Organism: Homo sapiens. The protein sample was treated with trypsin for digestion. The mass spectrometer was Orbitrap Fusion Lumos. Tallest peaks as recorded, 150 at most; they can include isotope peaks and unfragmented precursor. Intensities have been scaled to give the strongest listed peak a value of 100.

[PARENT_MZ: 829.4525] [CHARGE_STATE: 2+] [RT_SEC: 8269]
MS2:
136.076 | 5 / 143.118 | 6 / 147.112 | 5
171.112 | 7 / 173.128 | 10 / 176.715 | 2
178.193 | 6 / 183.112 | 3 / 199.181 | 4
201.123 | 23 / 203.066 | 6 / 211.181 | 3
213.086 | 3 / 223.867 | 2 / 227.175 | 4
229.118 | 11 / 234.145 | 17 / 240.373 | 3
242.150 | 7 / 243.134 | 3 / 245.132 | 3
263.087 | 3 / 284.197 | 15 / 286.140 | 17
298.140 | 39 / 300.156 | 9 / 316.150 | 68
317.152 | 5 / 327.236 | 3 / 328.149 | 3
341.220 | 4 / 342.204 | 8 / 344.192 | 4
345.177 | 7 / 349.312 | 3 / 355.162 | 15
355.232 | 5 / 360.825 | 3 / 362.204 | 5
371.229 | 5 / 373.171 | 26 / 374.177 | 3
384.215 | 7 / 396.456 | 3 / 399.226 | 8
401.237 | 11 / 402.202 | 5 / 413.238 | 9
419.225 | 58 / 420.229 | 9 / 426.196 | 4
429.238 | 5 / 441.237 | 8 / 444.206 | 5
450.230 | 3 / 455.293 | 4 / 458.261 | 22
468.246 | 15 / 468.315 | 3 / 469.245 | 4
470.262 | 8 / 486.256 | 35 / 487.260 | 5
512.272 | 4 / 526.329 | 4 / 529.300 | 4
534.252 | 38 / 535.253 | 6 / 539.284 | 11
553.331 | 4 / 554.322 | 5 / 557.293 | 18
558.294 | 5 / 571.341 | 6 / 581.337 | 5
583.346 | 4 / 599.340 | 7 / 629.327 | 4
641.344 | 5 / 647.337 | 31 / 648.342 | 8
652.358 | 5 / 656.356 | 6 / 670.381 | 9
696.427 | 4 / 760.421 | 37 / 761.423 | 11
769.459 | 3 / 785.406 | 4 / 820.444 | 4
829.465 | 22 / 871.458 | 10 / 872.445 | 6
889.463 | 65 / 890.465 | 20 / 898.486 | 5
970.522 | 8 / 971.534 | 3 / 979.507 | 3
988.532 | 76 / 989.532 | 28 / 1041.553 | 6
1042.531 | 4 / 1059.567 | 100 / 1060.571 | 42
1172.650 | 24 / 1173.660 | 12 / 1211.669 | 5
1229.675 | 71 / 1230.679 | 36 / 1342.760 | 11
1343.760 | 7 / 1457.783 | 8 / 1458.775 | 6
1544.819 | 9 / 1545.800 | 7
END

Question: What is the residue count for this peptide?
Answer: It has 16 residues.

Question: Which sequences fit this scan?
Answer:
* ISDLGLAVELLDGQSK, firm, 99%

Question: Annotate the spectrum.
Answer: 1059.567 -> y10; 988.532 -> y9; 1229.675 -> y12; 316.150 -> b3; 889.463 -> y8; 419.225 -> y4; 1060.571 -> y10 iso1; 298.140 -> b3-H2O; 534.252 -> y5; 760.421 -> y7; 1230.679 -> y12 iso1; 486.256 -> b5; 647.337 -> y6; 989.532 -> y9 iso1; 373.171 -> SDLG internal; 1172.650 -> y11; 201.123 -> b2; 458.261 -> a5; 890.465 -> y8 iso1; 234.145 -> y2; 286.140 -> DLG internal; 468.246 -> b5-H2O; 284.197 -> LGL internal; 1173.660 -> y11 iso1; 229.118 -> DL internal; 401.237 -> a4; 761.423 -> y7 iso1; 1342.760 -> y13; 871.458 -> y8-H2O; 173.128 -> a2; 413.238 -> LAVE internal; 300.156 -> AVE internal; 1544.819 -> y15; 420.229 -> y4 iso1; 670.381 -> b7; 342.204 -> VEL internal; 1457.783 -> y14; 399.226 -> DLGL internal; 648.342 -> y6 iso1; 970.522 -> y9-H2O; 242.150 -> GLA internal; 171.112 -> LG internal; 345.177 -> y3-NH3; 599.340 -> b6; 1343.760 -> y13 iso1; 535.253 -> y5 iso1; 1041.553 -> y10-H2O; 571.341 -> a6; 143.118 -> LG-CO internal; 1458.775 -> y14 iso1; 203.066 -> SD internal; 429.238 -> b4; 355.232 -> LGLA internal; 898.486 -> b9; 317.152 -> b3 iso1; 362.204 -> y3; 147.112 -> y1; 1211.669 -> y12-H2O; 487.260 -> b5 iso1; 402.202 -> y4-NH3; 629.327 -> y6-H2O; 344.192 -> y3-H2O; 341.220 -> GLAV internal; 820.444 -> prec-H2O++; 199.181 -> LL-CO internal; 227.175 -> LL internal; 469.245 -> b5-H2O iso1; 971.534 -> y9-H2O iso1; 183.112 -> b2-H2O; 374.177 -> SDLG internal iso1; 243.134 -> EL internal

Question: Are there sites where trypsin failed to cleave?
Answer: No site was missed.

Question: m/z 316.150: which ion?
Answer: The ion b3 gives the peak at m/z 316.150; it corresponds to the first 3 residues (ISD), charge 1+.

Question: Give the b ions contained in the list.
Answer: b2, b3, b4, b5, b6, b7 and b9.